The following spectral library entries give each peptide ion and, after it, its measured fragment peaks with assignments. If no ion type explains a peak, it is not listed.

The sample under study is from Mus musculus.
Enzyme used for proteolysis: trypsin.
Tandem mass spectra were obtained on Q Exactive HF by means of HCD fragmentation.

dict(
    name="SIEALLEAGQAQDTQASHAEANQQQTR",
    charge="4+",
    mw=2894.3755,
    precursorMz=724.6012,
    ms2=[(110.072, 130, "Imm-H"), (173.129, 999, "a2"), (175.119, 195, "y1"), (201.124, 401, "b2"), (257.125, 108, "AGQ internal"), (314.171, 182, "IEA internal"), (330.166, 118, "b3"), (383.193, 104, "b4-H2O"), (401.204, 178, "b4"), (496.278, 114, "b5-H2O"), (514.289, 73, "b5"), (532.285, 59, "y4"), (774.386, 107, "y6"), (845.425, 127, "y7"), (898.403, 87, "y16-NH3^2"), (974.463, 172, "y8"), (1045.503, 239, "y9"), (1182.563, 145, "y10"), (1269.596, 151, "y11"), (1340.626, 82, "y12")]
)
Match confidence: 0.99

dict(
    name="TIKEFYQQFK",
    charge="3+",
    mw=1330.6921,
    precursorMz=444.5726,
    ms2=[(120.081, 697, "Imm-F"), (129.103, 999, "y1-H2O"), (130.087, 201, "y1-NH3"), (136.076, 664, "Imm-Y"), (147.113, 257, "y1"), (187.144, 613, "a2"), (197.129, 59, "b2-H2O"), (215.139, 94, "b2"), (276.171, 61, "y2-H2O"), (294.181, 137, "y2"), (404.230, 84, "y3-H2O"), (405.214, 175, "y3-NH3"), (422.241, 63, "y3"), (472.277, 48, "b4"), (532.288, 99, "y4-H2O"), (533.272, 199, "y4-NH3"), (550.299, 94, "y4"), (713.362, 60, "y5"), (989.477, 50, "y7")]
)
Match confidence: 0.99